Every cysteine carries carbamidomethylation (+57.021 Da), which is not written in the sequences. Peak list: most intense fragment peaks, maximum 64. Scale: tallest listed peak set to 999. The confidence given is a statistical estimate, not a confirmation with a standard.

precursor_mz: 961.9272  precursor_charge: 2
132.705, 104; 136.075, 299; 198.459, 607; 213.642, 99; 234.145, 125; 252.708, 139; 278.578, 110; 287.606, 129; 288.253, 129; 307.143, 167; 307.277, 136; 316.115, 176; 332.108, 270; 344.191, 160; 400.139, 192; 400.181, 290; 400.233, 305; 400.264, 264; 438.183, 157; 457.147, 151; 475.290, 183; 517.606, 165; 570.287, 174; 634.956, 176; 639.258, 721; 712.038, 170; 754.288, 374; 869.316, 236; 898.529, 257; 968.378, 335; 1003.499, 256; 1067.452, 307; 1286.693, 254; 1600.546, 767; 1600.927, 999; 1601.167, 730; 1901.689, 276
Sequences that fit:
1. ADEEVQALVVDN[+0.9840]GSGMCK (90%)
Elemental formula: C77H127N21O32S2
Precursor error: +0.1 ppm
Matched intensity: 24%
Bond coverage: 8 of 17
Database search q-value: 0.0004
Source protein: Actin-2 (P53471)
Protein positions: 2-19
Measured neutral mass: 1921.840 Da
Order taken from the database: A1-E3, E4-L8, G13-G15, C17-K18
Matched peaks:
132.705, 104 (none); 136.075, 299 (none); 198.459, 607 (none); 213.642, 99 (none); 234.145, 125 (none); 252.708, 139 (none); 278.578, 110 (none); 287.606, 129 (none); 288.253, 129 (none); 307.143, 167 (y2); 307.277, 136 (none); 316.115, 176 (b3); 332.108, 270 (none); 344.191, 160 (none); 400.139, 192 (none); 400.181, 290 (none); 400.233, 305 (none); 400.264, 264 (none); 438.183, 157 (y3); 457.147, 151 (none); 475.290, 183 (none); 517.606, 165 (none); 570.287, 174 (none); 634.956, 176 (none); 639.258, 721 (y6); 712.038, 170 (none); 754.288, 374 (y7); 869.316, 236 (y8); 898.529, 257 (none); 968.378, 335 (y9); 1003.499, 256 (none); 1067.452, 307 (y10); 1286.693, 254 (none); 1600.546, 767 (none); 1600.927, 999 (none); 1601.167, 730 (none); 1901.689, 276 (none)

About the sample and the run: Source organism: Schistosoma mansoni. Sample details: material: esophageal fragment of adult worm; time: adult, 45 days after mouse infection. Enzyme used for proteolysis: trypsin. MS instrument: Q Exactive HF.